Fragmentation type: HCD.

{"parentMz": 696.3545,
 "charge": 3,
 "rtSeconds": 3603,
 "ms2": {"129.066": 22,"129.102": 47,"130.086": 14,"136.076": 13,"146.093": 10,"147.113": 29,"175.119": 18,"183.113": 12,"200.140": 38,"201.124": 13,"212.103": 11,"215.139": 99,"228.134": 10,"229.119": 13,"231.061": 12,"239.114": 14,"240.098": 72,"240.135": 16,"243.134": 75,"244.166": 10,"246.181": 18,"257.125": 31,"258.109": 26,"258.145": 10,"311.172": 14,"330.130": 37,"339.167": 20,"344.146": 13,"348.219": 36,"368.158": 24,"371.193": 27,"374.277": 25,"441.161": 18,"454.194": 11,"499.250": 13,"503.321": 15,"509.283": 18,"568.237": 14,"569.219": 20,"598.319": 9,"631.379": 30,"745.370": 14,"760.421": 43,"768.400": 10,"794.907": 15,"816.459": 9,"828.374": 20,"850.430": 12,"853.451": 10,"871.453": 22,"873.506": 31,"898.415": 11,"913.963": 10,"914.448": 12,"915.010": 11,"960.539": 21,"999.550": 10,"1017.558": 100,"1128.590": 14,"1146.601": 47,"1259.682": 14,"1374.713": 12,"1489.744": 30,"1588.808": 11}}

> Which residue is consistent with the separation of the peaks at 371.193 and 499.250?
The observed gap, 128.057, agrees with the residue mass of glutamine (Q), 128.059.

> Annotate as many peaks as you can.
y2 +KV = 246.18; y3 +K = 374.28; y4 +E = 503.32; y5 +Q = 631.38; y6 +E = 760.42; y7 +L = 873.51; y8 +S = 960.54; y9 +G = 1017.56; y9 2+ = 509.28; y10 +E = 1146.60; y11 +L = 1259.68; y12 +D = 1374.71; y13 +D = 1489.74; y13 2+ = 745.37; y14 +V = 1588.81; y14 2+ = 794.91; b2 +LE = 243.13; b3 +Q = 371.19; b4 +Q = 499.25; b5 +V = 598.32; b7 +DD = 828.37; y9-H2O = 999.55; y10-H2O = 1128.59; y15-NH3 2+ = 850.43; y16-H2O 2+ = 913.96; y16-NH3 2+ = 914.45; a2 = 215.14; SL-H2O internal = 183.11; QV-CO internal = 200.14; SL internal = 201.12; QV internal = 228.13; DL internal = 229.12; DD internal = 231.06; EQ-H2O internal = 240.10; EK-H2O internal = 240.14; QQ internal = 257.13; EQ internal = 258.11; EK internal = 258.15; VDD internal = 330.13; DDL internal = 344.15

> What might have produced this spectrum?
LEQQVDDLEGSLEQEKKV
Match probability: 0.99

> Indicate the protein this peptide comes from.
Myosin-6 (MYH6, P13533), residues 1029 to 1046 (other genes whose proteins hold it: 1).

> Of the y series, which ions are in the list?
y2, y3, y4, y5, y6, y7, y8, y9, y10, y11, y12, y13 and y14.

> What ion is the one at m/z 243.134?
The peak at m/z 243.134 is assigned to b2, which represents the first 2 residues (LE), charge 1+.